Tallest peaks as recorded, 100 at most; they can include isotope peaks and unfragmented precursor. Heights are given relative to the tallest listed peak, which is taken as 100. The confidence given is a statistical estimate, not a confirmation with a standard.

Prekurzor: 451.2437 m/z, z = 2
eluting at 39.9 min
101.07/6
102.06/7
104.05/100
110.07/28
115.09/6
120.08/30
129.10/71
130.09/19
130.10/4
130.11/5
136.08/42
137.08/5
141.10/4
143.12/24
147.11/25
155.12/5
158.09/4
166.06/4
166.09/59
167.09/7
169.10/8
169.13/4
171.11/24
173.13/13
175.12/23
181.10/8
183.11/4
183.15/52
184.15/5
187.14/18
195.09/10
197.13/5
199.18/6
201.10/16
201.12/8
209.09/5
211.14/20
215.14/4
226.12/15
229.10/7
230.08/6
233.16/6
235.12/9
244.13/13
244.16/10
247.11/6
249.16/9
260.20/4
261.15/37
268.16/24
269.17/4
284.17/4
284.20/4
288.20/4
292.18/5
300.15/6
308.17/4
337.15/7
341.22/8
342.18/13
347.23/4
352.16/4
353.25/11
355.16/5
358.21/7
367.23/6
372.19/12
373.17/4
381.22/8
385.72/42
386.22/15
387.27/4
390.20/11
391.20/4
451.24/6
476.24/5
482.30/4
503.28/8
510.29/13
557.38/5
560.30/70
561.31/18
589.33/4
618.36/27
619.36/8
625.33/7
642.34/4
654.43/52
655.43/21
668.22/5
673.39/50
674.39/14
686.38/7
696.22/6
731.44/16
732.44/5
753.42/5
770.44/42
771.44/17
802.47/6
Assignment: MPLGLENK 99%
Modifications: none | Precursor mass error: -1.2 ppm | Share of listed intensity explained: 46% | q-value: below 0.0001 | Precursor neutral mass: 900.473 Da | Residues whose order the peaks leave open: none
Assignments:
ion	m/z
imm. E	102.06
imm. M	104.05
y1-H2O	129.10
y1-NH3	130.09
y1-H2O 13C	130.11
y1	147.11
a2	201.10
b2	229.10
y2-NH3	244.13
y2	261.15
int PLG	268.16
int PLG 13C	269.17
int LGL	284.20
int GLE	300.15
b3	342.18
y3-H2O	372.19
y3-NH3	373.17
y7++	385.72
y7++ 13C	386.22
y3	390.20
y4	503.28
int PLGLE	510.29
y5	560.30
y5 13C	561.31
y6	673.39
y6 13C	674.39
y7-NH3	753.42
y7	770.44
y7 13C	771.44

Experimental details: Material from Drosophila melanogaster was analysed. Cleaved with trypsin. The fragmentation method was HCD, and the measurements were made on Q Exactive.